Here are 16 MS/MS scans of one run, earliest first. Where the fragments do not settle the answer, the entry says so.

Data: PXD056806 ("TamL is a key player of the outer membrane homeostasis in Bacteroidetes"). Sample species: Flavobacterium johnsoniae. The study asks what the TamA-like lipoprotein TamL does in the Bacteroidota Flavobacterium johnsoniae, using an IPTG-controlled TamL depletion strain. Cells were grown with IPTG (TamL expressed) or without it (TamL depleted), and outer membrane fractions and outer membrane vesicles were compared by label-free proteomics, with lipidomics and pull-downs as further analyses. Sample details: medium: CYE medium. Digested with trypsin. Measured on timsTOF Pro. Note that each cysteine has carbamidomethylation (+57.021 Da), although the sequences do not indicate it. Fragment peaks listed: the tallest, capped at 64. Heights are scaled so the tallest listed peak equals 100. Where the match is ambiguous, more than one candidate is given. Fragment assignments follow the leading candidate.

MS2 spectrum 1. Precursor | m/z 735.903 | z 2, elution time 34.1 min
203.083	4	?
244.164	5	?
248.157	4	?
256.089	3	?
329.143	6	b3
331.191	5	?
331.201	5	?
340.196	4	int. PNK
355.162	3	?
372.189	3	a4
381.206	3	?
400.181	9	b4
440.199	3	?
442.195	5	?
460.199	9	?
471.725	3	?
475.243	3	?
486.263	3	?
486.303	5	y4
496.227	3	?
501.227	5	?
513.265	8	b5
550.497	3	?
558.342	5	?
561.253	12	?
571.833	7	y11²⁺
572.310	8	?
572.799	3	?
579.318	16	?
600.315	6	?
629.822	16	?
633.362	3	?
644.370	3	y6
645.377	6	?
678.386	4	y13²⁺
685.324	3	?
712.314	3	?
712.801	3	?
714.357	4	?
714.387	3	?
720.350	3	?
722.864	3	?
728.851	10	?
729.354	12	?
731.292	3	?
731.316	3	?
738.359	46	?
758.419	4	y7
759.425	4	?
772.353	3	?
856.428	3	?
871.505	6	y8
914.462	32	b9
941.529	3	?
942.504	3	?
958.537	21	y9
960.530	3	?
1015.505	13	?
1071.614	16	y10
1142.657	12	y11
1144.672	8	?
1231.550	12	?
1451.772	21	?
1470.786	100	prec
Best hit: N(+0.98)NVALSLNSAPNKK (95%)
Elemental formula: C62H107N19O22
Observed mass: 1469.791 Da

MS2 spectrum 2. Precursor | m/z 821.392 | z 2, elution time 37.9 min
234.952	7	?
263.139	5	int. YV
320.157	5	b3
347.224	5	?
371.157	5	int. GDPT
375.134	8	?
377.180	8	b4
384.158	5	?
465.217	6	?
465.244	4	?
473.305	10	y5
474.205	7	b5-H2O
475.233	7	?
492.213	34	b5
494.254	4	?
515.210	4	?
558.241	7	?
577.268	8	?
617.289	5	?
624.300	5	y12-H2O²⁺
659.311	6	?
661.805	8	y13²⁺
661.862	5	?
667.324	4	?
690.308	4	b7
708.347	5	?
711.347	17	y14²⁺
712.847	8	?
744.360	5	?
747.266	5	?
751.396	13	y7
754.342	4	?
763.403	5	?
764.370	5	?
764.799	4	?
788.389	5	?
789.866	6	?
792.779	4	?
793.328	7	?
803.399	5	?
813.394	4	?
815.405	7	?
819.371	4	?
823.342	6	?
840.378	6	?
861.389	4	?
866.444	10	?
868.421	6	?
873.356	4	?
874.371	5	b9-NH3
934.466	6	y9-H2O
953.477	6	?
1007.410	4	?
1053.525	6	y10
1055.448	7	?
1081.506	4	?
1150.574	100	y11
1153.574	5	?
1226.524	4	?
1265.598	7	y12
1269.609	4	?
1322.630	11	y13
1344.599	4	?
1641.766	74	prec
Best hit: GYVGDPTSNYN(+0.98)GVVAK (95%)
Elemental formula: C72H108N18O26
Observed mass: 1640.769 Da

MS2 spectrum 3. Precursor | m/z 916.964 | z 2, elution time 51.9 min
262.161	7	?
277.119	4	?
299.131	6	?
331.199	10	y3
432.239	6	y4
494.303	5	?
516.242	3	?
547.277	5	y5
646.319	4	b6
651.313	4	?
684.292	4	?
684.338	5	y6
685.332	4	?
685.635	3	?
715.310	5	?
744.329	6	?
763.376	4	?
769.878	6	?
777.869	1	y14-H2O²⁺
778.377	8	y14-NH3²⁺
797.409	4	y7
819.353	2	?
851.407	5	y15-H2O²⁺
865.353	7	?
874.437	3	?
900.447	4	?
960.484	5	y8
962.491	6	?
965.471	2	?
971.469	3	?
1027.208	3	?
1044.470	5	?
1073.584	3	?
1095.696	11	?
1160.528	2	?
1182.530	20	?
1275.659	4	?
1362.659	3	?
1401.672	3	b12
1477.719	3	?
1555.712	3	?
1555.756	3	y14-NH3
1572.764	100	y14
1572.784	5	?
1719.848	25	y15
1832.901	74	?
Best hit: LFPNSSNIYLHDTPSK (99%)
Elemental formula: C83H125N21O26
Observed mass: 1831.913 Da

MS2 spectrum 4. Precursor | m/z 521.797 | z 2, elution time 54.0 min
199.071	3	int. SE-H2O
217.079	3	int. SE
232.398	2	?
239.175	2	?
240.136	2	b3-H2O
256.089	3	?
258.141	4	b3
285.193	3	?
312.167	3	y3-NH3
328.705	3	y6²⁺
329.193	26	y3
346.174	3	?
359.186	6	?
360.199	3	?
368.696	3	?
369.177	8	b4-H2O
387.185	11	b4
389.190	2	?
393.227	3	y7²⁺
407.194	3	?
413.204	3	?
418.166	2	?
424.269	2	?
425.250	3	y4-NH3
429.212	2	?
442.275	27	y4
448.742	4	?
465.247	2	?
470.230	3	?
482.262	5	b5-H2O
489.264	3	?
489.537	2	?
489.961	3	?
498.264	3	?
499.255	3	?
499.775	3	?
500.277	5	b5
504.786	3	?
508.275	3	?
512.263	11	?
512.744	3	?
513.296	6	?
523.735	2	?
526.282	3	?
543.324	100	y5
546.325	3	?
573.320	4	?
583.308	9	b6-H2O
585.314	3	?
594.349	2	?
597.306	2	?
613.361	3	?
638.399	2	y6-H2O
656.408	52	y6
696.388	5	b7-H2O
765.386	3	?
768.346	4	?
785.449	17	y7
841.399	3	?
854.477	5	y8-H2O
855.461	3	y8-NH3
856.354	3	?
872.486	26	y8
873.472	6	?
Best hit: GLSEITLPGR (99%)
Elemental formula: C45H79N13O15
Observed mass: 1041.579 Da

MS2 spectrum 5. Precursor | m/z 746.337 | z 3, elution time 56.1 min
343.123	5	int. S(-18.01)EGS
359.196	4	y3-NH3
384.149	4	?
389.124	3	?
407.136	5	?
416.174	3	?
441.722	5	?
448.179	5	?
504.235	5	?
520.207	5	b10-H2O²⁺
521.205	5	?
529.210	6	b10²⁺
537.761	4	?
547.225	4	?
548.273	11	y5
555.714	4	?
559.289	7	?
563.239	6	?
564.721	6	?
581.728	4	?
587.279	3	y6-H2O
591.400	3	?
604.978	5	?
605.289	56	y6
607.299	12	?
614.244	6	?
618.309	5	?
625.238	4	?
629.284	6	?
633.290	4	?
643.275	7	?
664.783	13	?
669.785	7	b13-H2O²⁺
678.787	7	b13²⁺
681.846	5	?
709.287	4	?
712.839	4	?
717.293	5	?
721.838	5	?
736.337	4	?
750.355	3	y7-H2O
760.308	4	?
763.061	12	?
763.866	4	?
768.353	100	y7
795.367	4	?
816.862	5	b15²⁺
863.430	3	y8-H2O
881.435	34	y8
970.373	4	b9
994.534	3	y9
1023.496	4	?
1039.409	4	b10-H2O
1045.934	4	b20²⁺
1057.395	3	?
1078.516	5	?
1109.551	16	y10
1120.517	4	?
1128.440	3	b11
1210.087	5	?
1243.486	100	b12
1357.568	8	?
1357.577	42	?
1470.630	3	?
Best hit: LDHS(-18.01)EGSFDSADLIYGGDTQK (10%) / LDHSEGS(-18.01)FDSADLIYGGDTQK (10%) / LDHSEGSFD(-18.01)SADLIYGGDTQK (5%) / LD(-18.01)HSEGSFDSADLIYGGDTQK (5%)
Observed mass: 2235.989 Da

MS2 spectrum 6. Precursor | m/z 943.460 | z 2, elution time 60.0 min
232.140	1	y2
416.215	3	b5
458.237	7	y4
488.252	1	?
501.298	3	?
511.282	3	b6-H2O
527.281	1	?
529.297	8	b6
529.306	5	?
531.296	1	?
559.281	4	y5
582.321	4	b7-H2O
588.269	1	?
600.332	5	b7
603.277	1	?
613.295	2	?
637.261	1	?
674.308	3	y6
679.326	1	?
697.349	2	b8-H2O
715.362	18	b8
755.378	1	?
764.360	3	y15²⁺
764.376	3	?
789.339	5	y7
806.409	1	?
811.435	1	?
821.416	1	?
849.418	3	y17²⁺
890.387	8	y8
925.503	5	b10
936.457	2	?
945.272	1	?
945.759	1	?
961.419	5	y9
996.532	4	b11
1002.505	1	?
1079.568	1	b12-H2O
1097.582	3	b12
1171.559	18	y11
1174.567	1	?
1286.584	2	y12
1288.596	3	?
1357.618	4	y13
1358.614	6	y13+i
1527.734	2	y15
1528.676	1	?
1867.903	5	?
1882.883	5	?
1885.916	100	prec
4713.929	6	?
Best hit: TSGLGIADPIATN(+0.98)DTPEGR (99%)
Elemental formula: C78H128N22O32
Observed mass: 1884.905 Da

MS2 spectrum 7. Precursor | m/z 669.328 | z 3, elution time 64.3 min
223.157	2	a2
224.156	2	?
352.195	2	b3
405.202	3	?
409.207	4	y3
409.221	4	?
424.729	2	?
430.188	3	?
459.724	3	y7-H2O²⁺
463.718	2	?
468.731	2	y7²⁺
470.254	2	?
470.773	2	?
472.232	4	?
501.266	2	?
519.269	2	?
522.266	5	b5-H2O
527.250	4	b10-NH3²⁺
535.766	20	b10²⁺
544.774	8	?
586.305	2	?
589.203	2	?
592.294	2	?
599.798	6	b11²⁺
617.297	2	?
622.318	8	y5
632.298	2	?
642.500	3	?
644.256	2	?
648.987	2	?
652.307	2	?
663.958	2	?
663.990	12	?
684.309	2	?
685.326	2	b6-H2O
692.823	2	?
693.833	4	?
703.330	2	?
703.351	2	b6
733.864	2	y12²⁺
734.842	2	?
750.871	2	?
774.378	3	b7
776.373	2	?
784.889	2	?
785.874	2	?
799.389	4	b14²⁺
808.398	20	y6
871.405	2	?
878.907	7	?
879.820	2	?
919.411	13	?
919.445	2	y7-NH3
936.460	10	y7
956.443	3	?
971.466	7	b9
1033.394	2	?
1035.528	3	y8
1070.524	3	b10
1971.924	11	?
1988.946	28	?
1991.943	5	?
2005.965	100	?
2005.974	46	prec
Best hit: HLTSTYAT(-18.01)NVQWNVFDK (85%)
Elemental formula: C92H132N24O27
Observed mass: 2004.962 Da

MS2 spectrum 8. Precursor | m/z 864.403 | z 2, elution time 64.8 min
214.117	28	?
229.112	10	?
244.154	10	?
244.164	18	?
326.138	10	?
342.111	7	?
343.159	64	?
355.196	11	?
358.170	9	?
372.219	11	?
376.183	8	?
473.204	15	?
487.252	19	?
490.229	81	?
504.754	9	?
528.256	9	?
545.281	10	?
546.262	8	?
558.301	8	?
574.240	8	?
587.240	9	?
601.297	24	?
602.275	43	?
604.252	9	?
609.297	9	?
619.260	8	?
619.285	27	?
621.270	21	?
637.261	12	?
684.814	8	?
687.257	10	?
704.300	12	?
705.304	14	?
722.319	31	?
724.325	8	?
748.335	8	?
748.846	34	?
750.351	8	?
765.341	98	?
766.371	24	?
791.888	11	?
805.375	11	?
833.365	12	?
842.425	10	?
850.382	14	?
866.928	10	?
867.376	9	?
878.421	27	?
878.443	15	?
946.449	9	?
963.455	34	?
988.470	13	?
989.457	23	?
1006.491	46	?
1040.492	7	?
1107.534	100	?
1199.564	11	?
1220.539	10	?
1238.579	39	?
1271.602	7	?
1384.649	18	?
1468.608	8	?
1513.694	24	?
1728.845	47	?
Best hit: not identified
Observed mass: 1726.791 Da

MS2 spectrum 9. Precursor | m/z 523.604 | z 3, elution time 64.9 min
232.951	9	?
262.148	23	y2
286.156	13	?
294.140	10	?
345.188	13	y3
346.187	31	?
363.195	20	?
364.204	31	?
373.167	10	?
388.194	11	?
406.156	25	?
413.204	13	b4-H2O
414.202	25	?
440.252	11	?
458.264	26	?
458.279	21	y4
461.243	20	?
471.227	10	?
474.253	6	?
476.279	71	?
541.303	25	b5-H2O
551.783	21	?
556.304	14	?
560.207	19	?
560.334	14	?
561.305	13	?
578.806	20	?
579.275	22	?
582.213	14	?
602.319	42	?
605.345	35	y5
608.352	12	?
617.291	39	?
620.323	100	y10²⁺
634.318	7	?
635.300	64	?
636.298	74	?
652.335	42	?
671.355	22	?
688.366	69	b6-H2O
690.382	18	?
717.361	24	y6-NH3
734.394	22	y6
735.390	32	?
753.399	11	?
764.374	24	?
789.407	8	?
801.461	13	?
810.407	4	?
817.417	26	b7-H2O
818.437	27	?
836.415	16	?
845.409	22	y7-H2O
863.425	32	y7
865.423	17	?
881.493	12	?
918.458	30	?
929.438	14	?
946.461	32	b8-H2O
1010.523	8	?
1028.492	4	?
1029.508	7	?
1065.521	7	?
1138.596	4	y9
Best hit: ETVTKFEEFLT(-18.01)SR (65%) / ETVTKFEEFLTS(-18.01)R (10%)
Observed mass: 1567.790 Da

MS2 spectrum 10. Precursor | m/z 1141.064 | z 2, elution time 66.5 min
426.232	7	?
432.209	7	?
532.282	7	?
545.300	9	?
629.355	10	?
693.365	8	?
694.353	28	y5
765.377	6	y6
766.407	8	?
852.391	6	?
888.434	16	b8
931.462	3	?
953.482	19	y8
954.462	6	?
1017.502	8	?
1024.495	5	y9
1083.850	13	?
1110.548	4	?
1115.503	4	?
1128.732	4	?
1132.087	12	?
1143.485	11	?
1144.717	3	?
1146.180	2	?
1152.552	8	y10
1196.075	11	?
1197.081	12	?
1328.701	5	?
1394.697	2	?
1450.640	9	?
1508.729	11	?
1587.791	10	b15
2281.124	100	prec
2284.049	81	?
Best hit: ITESITENQLQATSAYLQN(+0.98)R (50%) / ITESITENQLQATSAYLQ(+0.98)NR (35%)
Observed mass: 2280.113 Da

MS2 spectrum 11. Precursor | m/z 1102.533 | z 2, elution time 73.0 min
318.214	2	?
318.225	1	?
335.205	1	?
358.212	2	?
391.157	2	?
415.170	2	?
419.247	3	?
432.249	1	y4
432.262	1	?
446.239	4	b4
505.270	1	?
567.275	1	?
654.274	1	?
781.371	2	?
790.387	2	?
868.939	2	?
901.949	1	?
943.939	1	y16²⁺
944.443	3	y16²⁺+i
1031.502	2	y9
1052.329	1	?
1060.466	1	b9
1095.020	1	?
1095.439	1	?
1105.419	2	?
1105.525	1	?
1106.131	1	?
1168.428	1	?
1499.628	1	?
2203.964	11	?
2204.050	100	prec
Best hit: LGFQPDECLIIEDNQN(+0.98)GIK (70%)
Observed mass: 2203.051 Da

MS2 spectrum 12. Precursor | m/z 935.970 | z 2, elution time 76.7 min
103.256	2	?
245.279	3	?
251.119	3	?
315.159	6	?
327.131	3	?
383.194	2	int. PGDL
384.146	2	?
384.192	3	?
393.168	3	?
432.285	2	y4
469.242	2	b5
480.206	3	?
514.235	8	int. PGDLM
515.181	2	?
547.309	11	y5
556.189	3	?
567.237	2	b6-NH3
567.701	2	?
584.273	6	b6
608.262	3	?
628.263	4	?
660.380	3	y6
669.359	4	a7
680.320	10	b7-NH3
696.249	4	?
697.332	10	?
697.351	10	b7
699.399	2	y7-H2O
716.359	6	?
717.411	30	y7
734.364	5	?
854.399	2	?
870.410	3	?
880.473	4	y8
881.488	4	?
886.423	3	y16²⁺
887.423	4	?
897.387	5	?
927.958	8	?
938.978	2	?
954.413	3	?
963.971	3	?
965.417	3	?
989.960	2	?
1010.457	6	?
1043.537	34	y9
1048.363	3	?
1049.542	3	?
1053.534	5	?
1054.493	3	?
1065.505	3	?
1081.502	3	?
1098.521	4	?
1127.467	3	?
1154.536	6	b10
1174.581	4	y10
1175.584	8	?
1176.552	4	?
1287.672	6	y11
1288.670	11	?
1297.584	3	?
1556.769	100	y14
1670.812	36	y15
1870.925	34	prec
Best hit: VTNPGDLMYYGIDATIK (99%)
Elemental formula: C84H131N19O27S
Observed mass: 1869.925 Da

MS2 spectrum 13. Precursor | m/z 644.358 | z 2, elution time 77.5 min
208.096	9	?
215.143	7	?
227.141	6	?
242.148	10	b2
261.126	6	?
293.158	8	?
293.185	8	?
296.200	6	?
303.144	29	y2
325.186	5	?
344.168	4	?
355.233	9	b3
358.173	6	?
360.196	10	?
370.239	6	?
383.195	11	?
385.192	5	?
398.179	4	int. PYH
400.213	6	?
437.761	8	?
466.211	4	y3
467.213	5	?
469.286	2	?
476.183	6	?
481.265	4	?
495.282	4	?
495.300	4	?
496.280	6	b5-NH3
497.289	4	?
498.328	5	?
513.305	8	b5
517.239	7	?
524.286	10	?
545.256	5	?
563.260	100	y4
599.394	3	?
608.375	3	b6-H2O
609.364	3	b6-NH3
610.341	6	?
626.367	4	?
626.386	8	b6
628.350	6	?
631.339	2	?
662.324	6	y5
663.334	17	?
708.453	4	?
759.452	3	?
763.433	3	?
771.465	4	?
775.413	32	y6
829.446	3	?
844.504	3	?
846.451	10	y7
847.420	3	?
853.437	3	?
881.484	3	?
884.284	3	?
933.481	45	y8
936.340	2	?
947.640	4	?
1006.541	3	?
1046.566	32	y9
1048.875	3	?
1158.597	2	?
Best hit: IQISALVPYHF (99%)
Elemental formula: C63H94N14O15
Observed mass: 1286.701 Da

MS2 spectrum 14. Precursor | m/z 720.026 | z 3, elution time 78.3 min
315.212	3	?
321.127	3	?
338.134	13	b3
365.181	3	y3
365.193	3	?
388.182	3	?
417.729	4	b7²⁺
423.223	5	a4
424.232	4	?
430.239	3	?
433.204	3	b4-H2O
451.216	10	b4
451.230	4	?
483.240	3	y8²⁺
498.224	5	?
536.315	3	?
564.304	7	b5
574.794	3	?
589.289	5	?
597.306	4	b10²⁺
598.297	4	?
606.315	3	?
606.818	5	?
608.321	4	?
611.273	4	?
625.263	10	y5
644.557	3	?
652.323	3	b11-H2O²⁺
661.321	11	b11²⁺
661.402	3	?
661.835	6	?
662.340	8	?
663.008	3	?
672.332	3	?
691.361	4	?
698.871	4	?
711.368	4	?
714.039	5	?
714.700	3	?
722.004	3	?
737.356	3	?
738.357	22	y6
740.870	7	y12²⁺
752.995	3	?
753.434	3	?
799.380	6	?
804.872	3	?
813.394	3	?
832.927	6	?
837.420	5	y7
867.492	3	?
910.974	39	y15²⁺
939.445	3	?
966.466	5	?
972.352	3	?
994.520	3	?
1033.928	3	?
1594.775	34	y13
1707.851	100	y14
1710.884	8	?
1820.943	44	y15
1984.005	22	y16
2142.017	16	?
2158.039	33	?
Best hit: SSYILNRPFDQVIEMMSK (99%)
Elemental formula: C95H152N24O29S2
Observed mass: 2157.056 Da

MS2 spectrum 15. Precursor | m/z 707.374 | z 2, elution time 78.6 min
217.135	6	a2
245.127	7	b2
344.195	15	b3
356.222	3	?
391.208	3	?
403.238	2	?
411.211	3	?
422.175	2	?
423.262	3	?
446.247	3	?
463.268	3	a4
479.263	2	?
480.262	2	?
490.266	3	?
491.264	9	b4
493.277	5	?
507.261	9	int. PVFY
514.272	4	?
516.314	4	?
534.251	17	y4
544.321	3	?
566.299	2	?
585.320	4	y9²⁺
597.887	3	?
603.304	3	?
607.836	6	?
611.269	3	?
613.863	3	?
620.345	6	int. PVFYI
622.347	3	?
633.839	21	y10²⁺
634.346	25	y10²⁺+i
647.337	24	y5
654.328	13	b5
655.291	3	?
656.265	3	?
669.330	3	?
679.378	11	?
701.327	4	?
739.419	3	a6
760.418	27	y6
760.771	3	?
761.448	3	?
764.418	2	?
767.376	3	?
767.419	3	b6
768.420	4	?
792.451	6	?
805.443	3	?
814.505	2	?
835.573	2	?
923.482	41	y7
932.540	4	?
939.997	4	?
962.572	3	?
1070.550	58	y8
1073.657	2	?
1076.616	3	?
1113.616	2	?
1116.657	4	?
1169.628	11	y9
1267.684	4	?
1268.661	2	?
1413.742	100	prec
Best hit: FPVFYILTEER (99%)
Elemental formula: C69H100N14O18
Observed mass: 1412.733 Da

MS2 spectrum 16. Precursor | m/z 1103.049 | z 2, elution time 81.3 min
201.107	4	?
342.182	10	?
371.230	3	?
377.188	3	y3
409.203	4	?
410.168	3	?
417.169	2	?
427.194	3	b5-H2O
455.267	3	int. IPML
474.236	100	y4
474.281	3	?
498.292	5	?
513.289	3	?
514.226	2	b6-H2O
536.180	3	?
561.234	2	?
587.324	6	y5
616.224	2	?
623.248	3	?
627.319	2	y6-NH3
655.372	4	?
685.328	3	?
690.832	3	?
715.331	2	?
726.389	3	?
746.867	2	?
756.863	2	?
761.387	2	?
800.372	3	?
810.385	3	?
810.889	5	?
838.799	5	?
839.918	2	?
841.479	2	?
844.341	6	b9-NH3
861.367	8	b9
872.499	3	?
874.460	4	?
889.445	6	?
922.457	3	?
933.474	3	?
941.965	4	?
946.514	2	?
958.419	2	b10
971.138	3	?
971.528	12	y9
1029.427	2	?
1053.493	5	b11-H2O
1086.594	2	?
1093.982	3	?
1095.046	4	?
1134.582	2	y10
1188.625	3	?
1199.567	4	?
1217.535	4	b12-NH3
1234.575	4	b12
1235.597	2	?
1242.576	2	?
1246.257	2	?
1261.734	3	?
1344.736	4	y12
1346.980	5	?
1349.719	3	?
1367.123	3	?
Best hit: GNSSVSNSQPLYVIDGIPMLN (90%)
Elemental formula: C95H153N25O33S
Observed mass: 2204.083 Da